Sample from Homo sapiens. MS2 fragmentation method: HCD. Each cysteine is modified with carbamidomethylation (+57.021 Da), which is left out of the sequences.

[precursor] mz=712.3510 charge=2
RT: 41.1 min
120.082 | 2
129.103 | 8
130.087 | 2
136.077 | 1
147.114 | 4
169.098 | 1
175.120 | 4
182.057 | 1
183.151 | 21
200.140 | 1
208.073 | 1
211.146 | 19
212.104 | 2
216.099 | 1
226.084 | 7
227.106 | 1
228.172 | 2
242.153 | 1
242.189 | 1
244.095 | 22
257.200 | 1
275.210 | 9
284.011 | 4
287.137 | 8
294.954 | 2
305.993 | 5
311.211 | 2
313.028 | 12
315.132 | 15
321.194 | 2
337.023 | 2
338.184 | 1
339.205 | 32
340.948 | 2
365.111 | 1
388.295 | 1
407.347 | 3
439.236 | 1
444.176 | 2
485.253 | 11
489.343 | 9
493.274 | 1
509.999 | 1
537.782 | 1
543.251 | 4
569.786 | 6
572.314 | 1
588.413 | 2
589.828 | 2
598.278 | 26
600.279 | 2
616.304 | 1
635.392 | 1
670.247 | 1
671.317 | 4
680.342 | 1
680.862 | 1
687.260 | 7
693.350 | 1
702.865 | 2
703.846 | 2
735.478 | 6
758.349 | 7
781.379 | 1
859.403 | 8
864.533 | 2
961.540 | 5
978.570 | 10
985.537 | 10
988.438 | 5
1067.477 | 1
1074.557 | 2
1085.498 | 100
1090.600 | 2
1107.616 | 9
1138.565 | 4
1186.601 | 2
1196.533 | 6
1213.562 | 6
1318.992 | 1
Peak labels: y1 +R 175.120 | y2 +Y 338.184 | y3 +F 485.253 | y4 +D 600.279 | y5 +A 671.317 | y6 +S 758.349 | y7 +T 859.403 | y8 +E 988.438 | y9 +P 1085.498 | y9++ 543.251 | y10 +Q 1213.562 | b2 +PL 211.146 | b3 +Q 339.205 | y9-H2O 1067.477 | y10-NH3 1196.533 | y10-H2O++ 598.278 | b3-H2O 321.194 | a2 183.151 | a3 311.211 | prec-NH3++ 703.846 | PE internal 227.106 | LQ internal 242.153 | imm. F 120.082 | imm. Y 136.077
Ranking:
1. PLQPETSADFYR, probability 0.99
Calculated mass: 1422.6779 Da
Backbone bonds with an ion: 10 of 11
Protein match: Dynein axonemal assembly factor 19 (DNAAF19, Q8IW40)
Location: 96-107
Organism: Homo sapiens
Precursor neutral mass: 1422.687 Da
Residues whose order the peaks leave open: P1-L2